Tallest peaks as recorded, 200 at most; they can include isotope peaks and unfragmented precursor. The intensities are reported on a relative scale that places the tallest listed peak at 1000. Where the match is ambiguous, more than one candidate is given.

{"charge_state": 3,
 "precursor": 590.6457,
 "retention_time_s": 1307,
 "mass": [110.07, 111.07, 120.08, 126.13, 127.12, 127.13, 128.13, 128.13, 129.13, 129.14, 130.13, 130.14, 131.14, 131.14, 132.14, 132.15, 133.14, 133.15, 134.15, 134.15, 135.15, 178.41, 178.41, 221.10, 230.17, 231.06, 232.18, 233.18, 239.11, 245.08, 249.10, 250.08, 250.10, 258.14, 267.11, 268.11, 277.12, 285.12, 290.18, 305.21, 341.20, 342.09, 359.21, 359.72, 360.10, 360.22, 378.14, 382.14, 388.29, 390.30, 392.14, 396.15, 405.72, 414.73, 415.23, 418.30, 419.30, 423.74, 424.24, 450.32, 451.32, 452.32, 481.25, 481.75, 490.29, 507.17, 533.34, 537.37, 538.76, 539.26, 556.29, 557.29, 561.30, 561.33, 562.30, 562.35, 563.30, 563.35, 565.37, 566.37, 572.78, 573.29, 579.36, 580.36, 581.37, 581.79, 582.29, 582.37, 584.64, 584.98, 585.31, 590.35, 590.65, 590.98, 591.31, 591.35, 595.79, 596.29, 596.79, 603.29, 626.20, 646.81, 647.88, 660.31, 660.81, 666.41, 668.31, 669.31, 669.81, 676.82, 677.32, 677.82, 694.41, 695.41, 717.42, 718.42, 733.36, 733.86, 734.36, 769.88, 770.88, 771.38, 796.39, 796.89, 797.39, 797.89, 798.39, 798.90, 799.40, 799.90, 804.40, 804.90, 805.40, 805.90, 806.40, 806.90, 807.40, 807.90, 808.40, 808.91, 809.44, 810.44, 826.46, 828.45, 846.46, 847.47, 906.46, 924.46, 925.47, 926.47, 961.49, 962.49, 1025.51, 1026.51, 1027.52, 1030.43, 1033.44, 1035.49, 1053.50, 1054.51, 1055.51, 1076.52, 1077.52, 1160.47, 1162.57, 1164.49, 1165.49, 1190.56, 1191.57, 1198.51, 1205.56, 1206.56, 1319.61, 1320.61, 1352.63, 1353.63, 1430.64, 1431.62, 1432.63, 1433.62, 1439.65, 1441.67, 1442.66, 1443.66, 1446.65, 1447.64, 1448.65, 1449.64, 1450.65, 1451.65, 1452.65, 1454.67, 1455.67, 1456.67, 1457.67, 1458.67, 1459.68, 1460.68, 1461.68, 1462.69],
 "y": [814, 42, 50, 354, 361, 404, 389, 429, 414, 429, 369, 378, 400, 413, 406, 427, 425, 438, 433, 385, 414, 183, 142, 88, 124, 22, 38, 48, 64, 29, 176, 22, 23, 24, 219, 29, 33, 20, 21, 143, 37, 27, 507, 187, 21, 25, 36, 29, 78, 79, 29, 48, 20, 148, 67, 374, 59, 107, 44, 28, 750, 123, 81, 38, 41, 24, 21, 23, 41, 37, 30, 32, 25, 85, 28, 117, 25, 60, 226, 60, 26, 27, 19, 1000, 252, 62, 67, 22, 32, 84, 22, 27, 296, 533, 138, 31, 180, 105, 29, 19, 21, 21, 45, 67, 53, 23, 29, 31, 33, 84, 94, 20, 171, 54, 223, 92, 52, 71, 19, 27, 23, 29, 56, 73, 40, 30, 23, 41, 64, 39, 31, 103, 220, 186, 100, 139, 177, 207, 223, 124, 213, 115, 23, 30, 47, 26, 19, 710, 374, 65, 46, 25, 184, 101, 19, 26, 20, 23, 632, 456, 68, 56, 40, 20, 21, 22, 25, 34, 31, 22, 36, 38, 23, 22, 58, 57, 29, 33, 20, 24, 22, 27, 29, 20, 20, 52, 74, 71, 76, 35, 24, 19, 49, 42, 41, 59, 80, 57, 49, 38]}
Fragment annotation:
- 451.32: y1+
- 580.36: y2+
- 717.42: y3+
- 359.21: y3++
- 846.46: y4+
- 423.74: y4++
- 961.49: y5+
- 481.25: y5++
- 1076.52: y6+
- 538.76: y6++
- 1205.56: y7+
- 603.29: y7++
- 1352.63: y8+
- 676.82: y8++
- 418.30: b1+
- 565.37: b2+
- 694.41: b3+
- 809.44: b4+
- 924.46: b5+
- 1053.50: b6+
- 1190.56: b7+
- 595.79: b7++
- 1319.61: b8+
- 660.31: b8++
- 562.35: y2-H2O+
- 828.45: y4-H2O+
- 414.73: y4-H2O++
- 906.46: b5-H2O+
- 1035.49: b6-H2O+
- 390.30: a1+
- 537.37: a2+
- 666.41: a3+
- 1025.51: a6+
- 1162.57: a7+
- 584.64: parent-H2O+++
- 590.65: parent+++
- 231.06: int(DD)
- 239.11: int(EH-CO)
- 245.08: int(ED)
- 249.10: int(EH-H2O)
- 267.11: int(EH)
- 277.12: int(FE)
- 342.09: int(EDD-H2O)
- 360.10: int(EDD)
- 378.14: int(EHE-H2O)
- 382.14: int(DEH)
- 392.14: int(FED)
- 396.15: int(EHE)
- 507.17: int(FEDD)
- 110.07: immonium H
- 120.08: immonium F
- 305.21: whole tag
- 126.13: reporter ion
- 127.12: reporter ion
- 127.13: reporter ion
- 128.13: reporter ion
- 128.13: reporter ion
- 129.13: reporter ion
- 129.14: reporter ion
- 130.13: reporter ion
- 130.14: reporter ion
- 131.14: reporter ion
- 131.14: reporter ion
- 132.14: reporter ion
- 132.15: reporter ion
- 133.14: reporter ion
- 133.15: reporter ion
- 134.15: reporter ion
- 134.15: reporter ion
- 135.15: reporter ion
- 111.07: immonium H isotope
- 250.10: int(EH-H2O) isotope
- 268.11: int(EH) isotope
- 359.72: y3++ isotope
- 360.22: y3++ 2nd isotope
- 415.23: y4-H2O++ isotope
- 419.30: b1+ isotope
- 424.24: y4++ isotope
- 452.32: y1+ isotope
- 481.75: y5++ isotope
- 539.26: y6++ isotope
- 563.35: y2-H2O+ isotope
- 566.37: b2+ isotope
- 581.37: y2+ isotope
- 582.37: y2+ 2nd isotope
- 590.98: parent+++ isotope
- 591.31: parent+++ 2nd isotope
- 596.29: b7++ isotope
- 596.79: b7++ 2nd isotope
- 660.81: b8++ isotope
- 677.32: y8++ isotope
- 677.82: y8++ 2nd isotope
- 695.41: b3+ isotope
- 718.42: y3+ isotope
- 810.44: b4+ isotope
- 847.47: y4+ isotope
- 925.47: b5+ isotope
- 926.47: b5+ 2nd isotope
- 962.49: y5+ isotope
- 1026.51: a6+ isotope
- 1027.52: a6+ 2nd isotope
- 1054.51: b6+ isotope
- 1055.51: b6+ 2nd isotope
- 1077.52: y6+ isotope
- 1191.57: b7+ isotope
- 1206.56: y7+ isotope
- 1320.61: b8+ isotope
- 1353.63: y8+ isotope
Rank 1: [TMTpro]-LFEDDEHEK[TMTpro], probability 99%
Modified residues: a TMTpro tag on the N-terminus and a TMTpro tag on K9
Intensity explained: 80%
Bonds covered: 8 of 8
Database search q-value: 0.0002
From protein: PALM2-AKAP2 fusion protein (PALM2AKAP2, Q9Y2D5)
Protein positions: 424-432
Order taken from the database: none

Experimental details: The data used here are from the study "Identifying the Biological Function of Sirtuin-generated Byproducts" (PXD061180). Taxon: Homo sapiens. The sample: strain: HCT116; material: cell lysate; extract: soluble fraction after 48-58 °C heat gradient; multiplexed treatments: water control, O-acetyl-ADP-ribose, ADP-ribose, nicotinamide, NAD, AMP (1 mM each). The peptides result from digestion with trypsin. Instrument: Orbitrap Fusion Lumos; fragmentation: HCD.